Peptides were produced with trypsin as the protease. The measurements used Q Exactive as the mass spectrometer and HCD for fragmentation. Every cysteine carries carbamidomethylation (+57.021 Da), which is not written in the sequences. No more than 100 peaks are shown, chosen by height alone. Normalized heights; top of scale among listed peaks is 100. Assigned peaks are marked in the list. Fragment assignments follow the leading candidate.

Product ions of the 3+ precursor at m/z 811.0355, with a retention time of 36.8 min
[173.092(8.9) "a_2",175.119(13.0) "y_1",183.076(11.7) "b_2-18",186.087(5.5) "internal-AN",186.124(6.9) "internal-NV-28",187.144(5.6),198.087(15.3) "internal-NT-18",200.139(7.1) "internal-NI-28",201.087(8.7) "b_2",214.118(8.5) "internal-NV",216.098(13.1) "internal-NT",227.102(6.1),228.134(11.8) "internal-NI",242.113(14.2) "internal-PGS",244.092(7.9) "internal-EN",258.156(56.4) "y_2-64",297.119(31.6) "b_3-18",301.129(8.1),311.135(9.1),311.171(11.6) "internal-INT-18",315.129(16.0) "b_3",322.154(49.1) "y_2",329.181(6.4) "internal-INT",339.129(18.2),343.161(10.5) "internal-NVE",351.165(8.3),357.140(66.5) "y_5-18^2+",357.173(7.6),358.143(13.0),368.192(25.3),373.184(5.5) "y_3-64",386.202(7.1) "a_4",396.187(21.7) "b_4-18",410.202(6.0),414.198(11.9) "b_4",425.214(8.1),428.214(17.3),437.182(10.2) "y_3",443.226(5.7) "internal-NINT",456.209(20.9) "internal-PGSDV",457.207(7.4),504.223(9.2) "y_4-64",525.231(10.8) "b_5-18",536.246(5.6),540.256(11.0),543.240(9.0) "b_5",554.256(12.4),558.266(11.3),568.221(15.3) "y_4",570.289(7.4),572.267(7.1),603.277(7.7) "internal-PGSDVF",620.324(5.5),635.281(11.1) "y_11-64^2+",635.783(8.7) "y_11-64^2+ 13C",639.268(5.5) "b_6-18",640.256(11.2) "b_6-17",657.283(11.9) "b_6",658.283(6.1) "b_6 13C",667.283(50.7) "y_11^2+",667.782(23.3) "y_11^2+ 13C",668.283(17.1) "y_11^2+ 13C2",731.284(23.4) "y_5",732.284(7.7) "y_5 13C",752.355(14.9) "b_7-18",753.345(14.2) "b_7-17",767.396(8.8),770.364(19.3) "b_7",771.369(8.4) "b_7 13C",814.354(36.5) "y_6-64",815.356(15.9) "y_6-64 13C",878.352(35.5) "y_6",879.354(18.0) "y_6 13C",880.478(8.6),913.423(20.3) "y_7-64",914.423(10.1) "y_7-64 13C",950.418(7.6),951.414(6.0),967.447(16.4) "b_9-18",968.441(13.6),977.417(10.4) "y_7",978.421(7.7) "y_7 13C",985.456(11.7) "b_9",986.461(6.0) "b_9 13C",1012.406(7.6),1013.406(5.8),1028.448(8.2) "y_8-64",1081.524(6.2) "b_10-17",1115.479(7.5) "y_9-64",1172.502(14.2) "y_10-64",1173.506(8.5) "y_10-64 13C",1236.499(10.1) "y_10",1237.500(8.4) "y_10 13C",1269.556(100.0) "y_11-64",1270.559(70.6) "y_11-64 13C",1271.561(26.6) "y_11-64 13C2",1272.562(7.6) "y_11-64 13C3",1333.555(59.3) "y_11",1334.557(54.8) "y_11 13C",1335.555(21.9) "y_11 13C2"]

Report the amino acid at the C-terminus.
Arginine, R.

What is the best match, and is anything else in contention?
EANVENINTIPGSDVFYMDM[Oxidation]R (0.99)

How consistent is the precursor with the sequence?
The calculated value is m/z 811.0350, and the resulting error is +0.6 ppm.